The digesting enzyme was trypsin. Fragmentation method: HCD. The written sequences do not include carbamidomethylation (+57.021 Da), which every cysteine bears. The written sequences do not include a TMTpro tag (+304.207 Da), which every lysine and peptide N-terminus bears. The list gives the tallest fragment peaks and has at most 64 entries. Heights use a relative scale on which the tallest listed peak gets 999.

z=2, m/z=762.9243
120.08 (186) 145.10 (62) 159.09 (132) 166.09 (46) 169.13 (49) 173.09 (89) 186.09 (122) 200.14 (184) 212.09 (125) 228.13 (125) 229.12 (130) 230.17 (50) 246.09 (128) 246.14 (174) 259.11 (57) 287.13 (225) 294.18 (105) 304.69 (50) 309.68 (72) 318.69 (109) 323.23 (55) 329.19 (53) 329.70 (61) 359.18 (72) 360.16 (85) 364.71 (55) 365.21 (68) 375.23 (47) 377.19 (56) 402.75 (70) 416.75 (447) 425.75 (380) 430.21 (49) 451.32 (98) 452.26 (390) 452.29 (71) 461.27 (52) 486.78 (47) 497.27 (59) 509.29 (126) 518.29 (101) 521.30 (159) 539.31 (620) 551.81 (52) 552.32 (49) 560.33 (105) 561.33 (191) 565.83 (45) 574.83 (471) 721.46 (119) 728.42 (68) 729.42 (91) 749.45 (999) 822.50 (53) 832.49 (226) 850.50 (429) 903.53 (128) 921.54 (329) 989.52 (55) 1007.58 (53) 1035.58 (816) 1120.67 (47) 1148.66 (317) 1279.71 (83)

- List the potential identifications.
    FSPLTANLMNL (high)

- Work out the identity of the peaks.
  immonium F: 120.08
int TA-28: 145.10
int TA: 173.09
int AN: 186.09
y2-18: 228.13
y2-17: 229.12
int MN: 246.09
y2: 246.14
int TAN: 287.13
y3-18: 359.18
y3-17: 360.16
y3: 377.19
int ANLM: 430.21
b1: 452.29
int PLTAN: 497.27
b2-18: 521.30
b2: 539.31
a4: 721.46
b4: 749.45
a5: 822.50
b5-18: 832.49
b5: 850.50
b6-18: 903.53
b6: 921.54
a7: 1007.58
b7: 1035.58
a8: 1120.67
b8: 1148.66
b9: 1279.71

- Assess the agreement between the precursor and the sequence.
  By calculation the m/z is 762.9244, which means an error of -0.1 ppm.

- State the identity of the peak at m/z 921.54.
  m/z 921.54 represents b6, namely the first 6 residues (FSPLTA), charge 1+.

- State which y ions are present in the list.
  y2 and y3.